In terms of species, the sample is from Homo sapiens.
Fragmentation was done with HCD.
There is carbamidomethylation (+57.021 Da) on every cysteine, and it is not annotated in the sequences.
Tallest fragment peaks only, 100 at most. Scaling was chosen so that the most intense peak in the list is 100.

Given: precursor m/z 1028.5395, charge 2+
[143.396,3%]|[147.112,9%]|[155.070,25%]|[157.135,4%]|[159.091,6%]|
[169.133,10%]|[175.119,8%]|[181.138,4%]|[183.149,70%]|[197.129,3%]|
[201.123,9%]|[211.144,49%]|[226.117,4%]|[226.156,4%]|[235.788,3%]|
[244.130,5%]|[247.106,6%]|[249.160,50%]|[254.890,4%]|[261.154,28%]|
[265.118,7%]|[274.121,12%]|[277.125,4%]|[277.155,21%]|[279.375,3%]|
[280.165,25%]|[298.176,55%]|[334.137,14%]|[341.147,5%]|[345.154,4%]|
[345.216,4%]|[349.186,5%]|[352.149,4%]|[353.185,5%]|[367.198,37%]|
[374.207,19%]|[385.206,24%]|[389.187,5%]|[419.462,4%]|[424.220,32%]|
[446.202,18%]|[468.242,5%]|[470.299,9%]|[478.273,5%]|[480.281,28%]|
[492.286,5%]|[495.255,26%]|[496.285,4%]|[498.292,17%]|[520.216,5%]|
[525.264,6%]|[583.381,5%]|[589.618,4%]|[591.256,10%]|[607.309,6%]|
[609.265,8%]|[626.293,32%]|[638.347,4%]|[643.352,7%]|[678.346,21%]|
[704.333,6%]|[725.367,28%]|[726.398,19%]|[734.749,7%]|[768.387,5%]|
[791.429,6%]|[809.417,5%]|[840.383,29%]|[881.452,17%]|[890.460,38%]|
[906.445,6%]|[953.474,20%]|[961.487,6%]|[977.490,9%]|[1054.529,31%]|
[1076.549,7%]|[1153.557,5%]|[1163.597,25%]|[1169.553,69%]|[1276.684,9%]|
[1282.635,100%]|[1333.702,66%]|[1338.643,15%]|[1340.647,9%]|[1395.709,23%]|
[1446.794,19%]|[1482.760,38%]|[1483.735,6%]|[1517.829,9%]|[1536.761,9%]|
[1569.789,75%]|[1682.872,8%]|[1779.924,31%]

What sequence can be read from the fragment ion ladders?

Precursor m/z 1028.5395, charge 2+, neutral mass 2055.064 Da.

The y series is read from the C-terminus and starts from water plus a proton (19.018):
y1 147.112: +128.094 = K
y2 261.154: +114.042 = N
y3 424.220: +163.066 = Y
y4 495.255: +71.035 = A
y5 626.293: +131.038 = M
y6 725.367: +99.074 = V
y7 840.383: +115.016 = D
y8 953.474: +113.091 = L/I
y9 1054.529: +101.055 = T
y10 1169.553: +115.024 = D
y11 1282.635: +113.082 = L/I
y12 1395.709: +113.074 = L/I
y13 1482.760: +87.051 = S
y14 1569.789: +87.029 = S
y15 1682.872: +113.083 = L/I
y16 1779.924: +97.052 = P
From: last y ion; to: whole peptide (MH+); difference: 276.15 = a gap that could be L/I + Y

b ladder from the N-terminus, baseline proton = 1.007:
b2 277.155: +276.148 = a gap that could be L/I + Y
b3 374.207: +97.052 = P

Putting the steps together: {276.148}PLSSLLDTLDVMAYNK. This is not a full sequence. Any L could be I.

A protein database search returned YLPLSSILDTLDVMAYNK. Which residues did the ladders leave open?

YL accounts for the 276.148 gap (calc. 276.147).
The whole peptide comes to 2055.060 Da, against 2055.064 measured.

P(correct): 99%
What each peak is:
mz,ion
147.112,y1
261.154,y2
424.220,y3
495.255,y4
626.293,y5
725.367,y6
840.383,y7
953.474,y8
1054.529,y9
1169.553,y10
1282.635,y11
1395.709,y12
1482.760,y13
1569.789,y14
1682.872,y15
1779.924,y16
890.460,y16^2
277.155,b2
374.207,b3
244.130,y2-NH3
609.265,y5-NH3
881.452,y16-H2O^2
643.352,b6-H2O
249.160,a2
183.149,internal LP-CO
201.123,internal LS
211.144,internal LP
280.165,internal PLS-H2O
298.176,internal PLS
385.206,internal PLSS
498.292,internal PLSSI